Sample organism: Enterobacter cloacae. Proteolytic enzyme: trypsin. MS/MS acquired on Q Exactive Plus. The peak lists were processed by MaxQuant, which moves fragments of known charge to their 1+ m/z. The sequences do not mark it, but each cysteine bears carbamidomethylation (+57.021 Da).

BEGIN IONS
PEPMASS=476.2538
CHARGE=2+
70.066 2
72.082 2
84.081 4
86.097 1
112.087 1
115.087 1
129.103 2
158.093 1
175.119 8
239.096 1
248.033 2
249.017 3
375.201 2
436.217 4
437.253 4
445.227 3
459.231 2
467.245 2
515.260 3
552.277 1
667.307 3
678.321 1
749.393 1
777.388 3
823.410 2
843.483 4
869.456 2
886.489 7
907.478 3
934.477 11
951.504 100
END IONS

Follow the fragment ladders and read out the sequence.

The precursor appears at m/z 476.2538 with charge 2+; its neutral mass is 950.493 Da.

y ions: C-terminus first, starting mass water plus a proton (19.018):
y1 175.119: +156.101 = R
y3 437.253: +262.134 = a gap consistent with V + Y
y4 552.277: +115.024 = D
y5 667.307: +115.030 = D
y6 823.410: +156.103 = R
Subtracting the last y ion from MH+: 128.09 = K

Reading the b ions from the N-terminus, with a proton (1.007) as the start:
b 515.260: +514.253 = a gap that this step does not resolve
b 678.321: +163.061 = Y
b 777.388: +99.067 = V
Step from the final b ion to the whole peptide (MH+ - H2O): 156.10 = R

The peptide that matches is KRDDYVR, with a calculated mass of 950.493 Da.

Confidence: secure
Peaks accounted for: 175.119: y1, 437.253: y3, 552.277: y4, 667.307: y5, 823.410: y6, 515.260: b4, 678.321: b5, 777.388: b6, 158.093: y1-17, 749.393: a6, 467.245: prec-18(2+), 951.504: prec, 72.082: Imm-V, 84.081: Imm-K-17, 112.087: Imm-R-17